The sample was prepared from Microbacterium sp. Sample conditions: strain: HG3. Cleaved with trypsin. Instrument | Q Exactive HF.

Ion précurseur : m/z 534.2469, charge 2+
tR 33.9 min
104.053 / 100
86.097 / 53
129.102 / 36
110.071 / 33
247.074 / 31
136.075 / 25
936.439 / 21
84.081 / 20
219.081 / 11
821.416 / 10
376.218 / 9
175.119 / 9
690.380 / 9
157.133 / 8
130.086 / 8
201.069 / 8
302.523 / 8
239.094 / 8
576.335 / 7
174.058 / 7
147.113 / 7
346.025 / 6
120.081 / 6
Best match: MDMNSLTQK (confidence 99%)
PTMs: none | Elemental formula: C42H74N12O16S2 | Calculated monoisotopic mass: 1066.4787 Da | Matched intensity: 73% | Backbone bonds with an ion: 6 of 8 | Protein: Chaperone protein ClpB (clpB_1, A0A4Y4B7Q1) | Observed mass: 1066.479 Da
What each peak is: 147.113 [y1]; 376.218 [y3]; 576.335 [y5]; 690.380 [y6]; 821.416 [y7]; 936.439 [y8]; 247.074 [b2]; 129.102 [y1-18]; 130.086 [y1-17]; 219.081 [a2]; 84.081 [imm(K-17)]; 86.097 [imm(L/I)]; 104.053 [imm(M)]